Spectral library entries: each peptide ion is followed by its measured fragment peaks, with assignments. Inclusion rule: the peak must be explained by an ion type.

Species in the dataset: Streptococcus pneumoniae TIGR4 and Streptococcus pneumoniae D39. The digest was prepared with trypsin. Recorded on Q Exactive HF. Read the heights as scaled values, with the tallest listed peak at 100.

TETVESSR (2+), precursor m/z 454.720
{72.082, 17} imm. V|{74.061, 37} a1|{175.119, 27} y1|{203.102, 100} a2|{231.098, 61} b2|
{314.137, 15} b3-H2O|{349.185, 39} y3|{577.299, 17} y5|{678.338, 55} y6
Assignment confidence: 99%

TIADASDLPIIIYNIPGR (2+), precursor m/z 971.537
{187.144, 38} a2|{215.139, 15} b2|{329.190, 34} y3|{401.203, 8} b4|{719.372, 22} y6|
{832.458, 19} y7|{1155.691, 100} y10|{1268.770, 21} y11|{1383.773, 11} y12|{1470.843, 16} y13
Assignment confidence: 99%